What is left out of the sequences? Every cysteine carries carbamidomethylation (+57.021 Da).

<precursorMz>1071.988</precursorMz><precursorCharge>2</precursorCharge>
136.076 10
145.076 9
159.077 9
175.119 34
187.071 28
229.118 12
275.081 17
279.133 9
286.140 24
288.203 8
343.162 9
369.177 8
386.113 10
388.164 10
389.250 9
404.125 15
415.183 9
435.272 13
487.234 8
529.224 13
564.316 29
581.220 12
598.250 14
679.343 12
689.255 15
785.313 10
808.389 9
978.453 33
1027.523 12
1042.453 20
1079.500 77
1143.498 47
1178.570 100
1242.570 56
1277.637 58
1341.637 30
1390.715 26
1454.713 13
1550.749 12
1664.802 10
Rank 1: DAVENCLVVTSM(ox)EDEFIR, 99%
Formula: C89H143N23O34S2
Neutral mass: 2141.961 Da
Order not fixed by the main ion series: D1-A2, S11-M12
Ion assignments:
159.077,a_2
175.119,y_1
187.071,b_2
229.118,int. VE
275.081,int. NC
286.140,b_3
288.203,y_2
343.162,int. VEN
386.113,int. ENC-H2O
388.164,int. NCL
404.125,int. ENC
415.183,b_4
435.272,y_3
487.234,int. NCLV
529.224,b_5
564.316,y_4
679.343,y_5
689.255,b_6
785.313,b_7-NH3
808.389,y_6
978.453,y_8-CH4SO
1042.453,y_8
1079.500,y_9-CH4SO
1143.498,y_9
1178.570,y_10-CH4SO
1242.570,y_10
1277.637,y_11-CH4SO
1341.637,y_11
1390.715,y_12-CH4SO
1454.713,y_12
1550.749,y_13-CH4SO
1664.802,y_14-CH4SO

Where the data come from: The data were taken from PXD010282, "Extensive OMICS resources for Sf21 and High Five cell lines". Species in the dataset: Spodoptera frugiperda and Trichoplusia ni. Conditions of this sample: strain: Sf21; material: cells; extract: tryptic peptides, high pH reversed-phase prefractionated; method: MaxQuant Andromeda peak list, HCD FTMS. The proteins underwent trypsin digestion. These are deconvoluted peaks, so an ion of higher charge, the precursor included, can appear at its 1+ m/z.